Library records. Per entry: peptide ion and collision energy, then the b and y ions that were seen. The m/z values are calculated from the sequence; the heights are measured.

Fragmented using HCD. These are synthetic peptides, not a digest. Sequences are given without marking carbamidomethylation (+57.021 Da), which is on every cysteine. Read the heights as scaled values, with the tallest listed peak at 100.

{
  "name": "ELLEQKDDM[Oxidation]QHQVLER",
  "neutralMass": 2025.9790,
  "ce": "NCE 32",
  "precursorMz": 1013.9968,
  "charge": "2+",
  "masses": [175.119,243.134,304.162,356.218,417.246,485.261,516.314,613.319,644.373,707.841,741.414,756.343,771.870,781.432,805.878,836.391,856.441,892.933,909.490,949.475,971.468,1056.526,1171.552,1286.579,1383.621,1414.674,1511.679,1542.733,1610.748,1671.776],
  "heights": [53.1,100.0,24.5,24.5,51.0,18.4,38.8,6.1,46.9,16.3,4.1,4.1,18.4,53.1,4.1,10.2,14.3,20.4,26.5,6.1,14.3,24.5,16.3,40.8,6.1,18.4,4.1,6.1,4.1,6.1],
  "ion": ["y1","b2","y2","b3","y3","b4","y4","b5","y5","y11^2+","b6","b12^2+","y12^2+","y6","b13^2+","y13^2+","b7","y14^2+","y7","y15^2+","b8","y8","y9","y10","b11","y11","b12","y12","b13","y13"]
}

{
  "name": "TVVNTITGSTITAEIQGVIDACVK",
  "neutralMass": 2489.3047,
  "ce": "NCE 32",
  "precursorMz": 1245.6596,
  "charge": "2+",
  "masses": [147.113,201.123,406.212,414.235,477.249,515.282,592.276,628.366,705.360,861.450,989.508,1102.593,1231.635,1302.672,1403.720,1516.804,1617.852,1704.884,1761.905,1862.953],
  "heights": [14.0,31.0,33.0,28.0,53.0,38.0,55.0,16.0,88.0,75.0,46.0,51.0,63.0,56.0,100.0,63.0,32.0,20.0,46.0,61.0],
  "ion": ["y1","b2","y3","b4","y4","b5","y5","b6","y6","y8","y9","y10","y11","y12","y13","y14","y15","y16","y17","y18"]
}

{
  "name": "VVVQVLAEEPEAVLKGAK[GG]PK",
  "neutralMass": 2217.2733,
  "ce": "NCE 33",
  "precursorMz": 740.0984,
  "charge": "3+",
  "masses": [147.113,199.144,244.166,298.213,426.271,428.274,486.303,513.327,525.340,557.341,614.362,626.375,690.896,709.461,742.457,755.417,790.936,847.478,855.541,897.012,954.609,961.041,1010.576,1025.647,1154.689,1251.742,1380.785,1509.827,1580.864,1693.948],
  "heights": [5.0,87.0,50.0,21.0,34.0,2.0,11.0,6.0,16.0,5.0,40.0,100.0,20.0,2.0,30.0,28.0,64.0,61.0,35.0,29.0,17.0,8.0,9.0,14.0,9.0,79.0,9.0,7.0,7.0,3.0],
  "ion": ["y1","b2","y2","b3","b4","y7^2+","y3","y9^2+","b5","y4","y5","y11^2+","y12^2+","b7","y6","y13^2+","y14^2+","y15^2+","y7","y16^2+","y8","y17^2+","y18^2+","y9","y10","y11","y12","y13","y14","y15"]
}

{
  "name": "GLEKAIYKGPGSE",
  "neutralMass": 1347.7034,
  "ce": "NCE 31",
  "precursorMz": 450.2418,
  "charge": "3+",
  "masses": [148.060,171.113,235.092,389.167,428.250,446.188,499.287,525.285,574.283,612.372,737.346,775.435,921.468],
  "heights": [41.0,100.0,13.0,7.0,7.0,16.0,28.0,5.0,18.0,17.0,19.0,8.0,8.0],
  "ion": ["y1","b2","y2","y4","b4","y5","b5","y10^2+","y6","b6","y7","b7","y9"]
}

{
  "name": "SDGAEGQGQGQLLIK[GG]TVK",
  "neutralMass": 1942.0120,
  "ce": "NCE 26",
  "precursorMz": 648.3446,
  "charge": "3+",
  "masses": [147.113,203.066,246.181,260.088,331.125,347.229,351.729,408.271,460.167,464.813,557.353,589.367,621.382,645.247,649.893,702.451,713.922,742.433,806.954,815.535,830.328,842.473,870.984,887.349,928.619,1015.408,1056.678,1113.699,1128.492,1298.779],
  "heights": [14.0,49.0,7.0,53.0,33.0,21.0,5.0,6.0,21.0,4.0,10.0,56.0,6.0,10.0,47.0,72.0,11.0,88.0,75.0,71.0,5.0,30.0,100.0,6.0,50.0,21.0,10.0,36.0,11.0,9.0],
  "ion": ["y1","b2","y2","b3","b4","y3","y5^2+","y6^2+","b5","y7^2+","y9^2+","y4","y10^2+","b7","y11^2+","y5","y12^2+","y13^2+","y14^2+","y6","b9","y15^2+","y16^2+","b10","y7","b11","y8","y9","b12","y11"]
}

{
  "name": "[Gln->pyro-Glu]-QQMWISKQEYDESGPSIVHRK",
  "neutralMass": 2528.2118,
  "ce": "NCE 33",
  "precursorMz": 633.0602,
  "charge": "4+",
  "masses": [147.113,240.098,270.174,303.214,326.716,370.232,371.138,418.759,440.273,447.269,490.785,539.341,555.307,557.218,591.636,612.820,620.646,652.425,658.341,670.302,694.352,720.367,739.457,758.873,764.048,822.902,836.510,886.950,893.532,930.466,980.564,987.008,1109.606,1142.530,1224.633],
  "heights": [23.0,100.0,9.0,23.0,6.0,6.0,79.0,52.0,62.0,50.0,52.0,83.0,46.0,91.0,20.0,70.0,53.0,19.0,44.0,9.0,61.0,18.0,31.0,40.0,7.0,36.0,38.0,6.0,29.0,36.0,24.0,5.0,5.0,13.0,7.0],
  "ion": ["y1","b2","y4^2+","y2","y5^2+","y6^2+","b3","y7^2+","y3","y8^2+","y9^2+","y4","y10^2+","b4","y15^3+","y11^2+","y16^3+","y5","y17^3+","b5","y12^2+","y18^3+","y6","y13^2+","y19^3+","y14^2+","y7","y15^2+","y8","y16^2+","y9","y17^2+","y10","b9","y11"]
}

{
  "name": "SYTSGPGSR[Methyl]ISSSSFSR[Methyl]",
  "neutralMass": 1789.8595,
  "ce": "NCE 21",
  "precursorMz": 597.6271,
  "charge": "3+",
  "masses": [251.103,352.150,439.182,496.204,510.759,527.786,554.275,597.299,597.791,599.812,648.339,676.849,684.331,720.365,770.889],
  "heights": [20.0,10.0,1.0,3.0,1.0,1.0,1.0,31.0,11.0,1.0,32.0,32.0,1.0,47.0,100.0],
  "ion": ["b2","b3","b4","b5","b10^2+","y9^2+","b11^2+","y5","b12^2+","y11^2+","y12^2+","y13^2+","y6","y14^2+","y15^2+"]
}

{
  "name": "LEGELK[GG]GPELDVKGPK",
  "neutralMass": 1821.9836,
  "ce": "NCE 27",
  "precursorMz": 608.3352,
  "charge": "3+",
  "masses": [243.134,244.166,300.155,301.187,378.734,429.198,491.782,520.293,528.350,542.282,641.362,643.377,697.904,756.461,762.425,784.420,790.936,841.441,855.457,885.504,982.557,1039.578,1067.537,1281.716],
  "heights": [25.0,2.0,4.0,5.0,2.0,4.0,7.0,13.0,4.0,7.0,19.0,7.0,15.0,5.0,5.0,2.0,100.0,3.0,34.0,3.0,8.0,26.0,1.0,1.0],
  "ion": ["b2","y2","b3","y3","y7^2+","b4","y9^2+","y10^2+","y5","b5","y11^2+","y6","y12^2+","y7","y13^2+","b6","y14^2+","b7","y15^2+","y8","y9","y10","b9","y11"]
}

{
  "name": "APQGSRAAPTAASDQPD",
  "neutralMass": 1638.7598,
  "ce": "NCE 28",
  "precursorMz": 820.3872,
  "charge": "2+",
  "masses": [134.045,169.097,231.098,297.156,359.156,469.246,504.765,540.283,561.215,583.799,597.310,641.313,668.347,703.289,705.342,739.385,753.868,784.869,901.390,937.485,1008.522,1079.559,1166.591,1281.618,1343.619,1409.677],
  "heights": [3.0,2.0,100.0,1.0,5.0,2.0,7.0,10.0,2.0,5.0,2.0,18.0,4.0,1.0,34.0,25.0,2.0,2.0,8.0,4.0,10.0,13.0,5.0,15.0,2.0,35.0],
  "ion": ["y1","b2","y2","b3","y3","b10^2+","b11^2+","b12^2+","y5","b13^2+","b6","b14^2+","b7","y7","b15^2+","b8","b16^2+","y16^2+","y9","b10","b11","b12","b13","b14","y14","b15"]
}